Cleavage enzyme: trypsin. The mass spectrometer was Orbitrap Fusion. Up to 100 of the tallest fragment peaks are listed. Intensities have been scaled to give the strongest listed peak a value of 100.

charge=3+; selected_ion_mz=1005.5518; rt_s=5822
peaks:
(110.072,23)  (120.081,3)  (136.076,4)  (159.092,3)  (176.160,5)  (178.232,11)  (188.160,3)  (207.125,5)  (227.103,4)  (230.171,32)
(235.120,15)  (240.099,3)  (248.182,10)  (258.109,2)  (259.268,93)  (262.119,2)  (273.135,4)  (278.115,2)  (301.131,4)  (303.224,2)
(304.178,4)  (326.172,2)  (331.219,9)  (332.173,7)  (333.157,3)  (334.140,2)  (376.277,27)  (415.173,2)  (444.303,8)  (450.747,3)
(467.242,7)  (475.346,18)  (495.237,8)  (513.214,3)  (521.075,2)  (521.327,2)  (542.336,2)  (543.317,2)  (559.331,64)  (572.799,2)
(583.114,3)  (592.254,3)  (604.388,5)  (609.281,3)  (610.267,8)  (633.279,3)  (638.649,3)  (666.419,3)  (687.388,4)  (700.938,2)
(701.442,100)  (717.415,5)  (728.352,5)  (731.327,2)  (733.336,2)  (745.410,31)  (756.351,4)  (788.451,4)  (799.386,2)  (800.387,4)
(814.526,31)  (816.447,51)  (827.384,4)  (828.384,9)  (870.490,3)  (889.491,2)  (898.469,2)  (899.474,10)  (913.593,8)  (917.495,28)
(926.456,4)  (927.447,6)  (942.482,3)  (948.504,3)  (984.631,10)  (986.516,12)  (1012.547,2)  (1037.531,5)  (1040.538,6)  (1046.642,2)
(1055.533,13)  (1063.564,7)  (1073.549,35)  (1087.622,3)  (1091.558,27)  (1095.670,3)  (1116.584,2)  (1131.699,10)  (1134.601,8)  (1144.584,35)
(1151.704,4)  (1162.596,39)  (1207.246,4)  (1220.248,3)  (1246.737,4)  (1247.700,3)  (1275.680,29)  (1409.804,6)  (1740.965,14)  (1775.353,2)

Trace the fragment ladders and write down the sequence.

Charge 3+ and m/z 1005.5518 put the neutral mass of the precursor at 3013.634 Da.

y series, read from the C-terminus, starting from water plus a proton (19.018):
y1 376.277: +357.259 = K(+229.16)
y2 475.346: +99.069 = V
y3 604.388: +129.042 = E
y4 701.442: +97.054 = P
y5 814.526: +113.084 = L/I
y6 913.593: +99.067 = V
y7 984.631: +71.038 = A
y8 1131.699: +147.068 = F
Delta mass, final y ion to intact peptide (MH+): 1882.94 = a gap of unknown composition

b series, reading in from the N-terminus, initial value a proton (1.007):
b1 331.219: +330.212 = T with the terminal +229.16
b2 444.303: +113.084 = L/I
b3 559.331: +115.028 = D
b4 745.410: +186.079 = W
b5 816.447: +71.037 = A
b6 917.495: +101.048 = T
b8 1091.558: +174.063 = perhaps S + S
b9 1162.596: +71.038 = A
b10 1275.680: +113.084 = L/I

From b 1275.680, y 1131.699 and the neutral mass: 608.27 = a gap of unknown composition

These singly charged ions give only part of the sequence: (tmt)-TLDWAT[174.063]AL[608.27]FAVLPEVK(tmt). Any L could be I.

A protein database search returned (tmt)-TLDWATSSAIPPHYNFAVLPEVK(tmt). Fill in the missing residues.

SS accounts for the 174.063 gap (calc. 174.064).
PPHYN accounts for the 608.27 gap (calc. 608.271).
Total: 3013.632 Da calculated, 3013.634 Da from the precursor.

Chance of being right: 0.99
Fragment annotation: 701.442 -> y4, 559.331 -> b3, 816.447 -> b5, 1162.596 -> b9, 1144.584 -> b9-H2O, 1073.549 -> b8-H2O, 230.171 -> whole tag, 745.410 -> b4, 814.526 -> y5, 1275.680 -> b10, 917.495 -> b6, 1091.558 -> b8, 376.277 -> y1, 110.072 -> H immonium, 475.346 -> y2, 235.120 -> int PH, 986.516 -> b7-H2O, 984.631 -> y7, 1131.699 -> y8, 331.219 -> b1, 913.593 -> y6, 495.237 -> int PPHY, 1134.601 -> a9, 444.303 -> b2, 1063.564 -> a8, 332.173 -> int PPH, 717.415 -> a4, 207.125 -> int PH-CO, 604.388 -> y3, 273.135 -> int HY-CO, 788.451 -> a5, 301.131 -> int HY, 227.103 -> int PE, 756.351 -> int PPHYNF, 136.076 -> Y immonium, 870.490 -> y13 2+, 942.482 -> b15 2+, 609.281 -> int PPHYN, 120.081 -> F immonium, 159.092 -> W immonium, 333.157 -> int NFA, 262.119 -> int NF, 415.173 -> int HYN, 326.172 -> int PEV, 303.224 -> a1, 278.115 -> int YN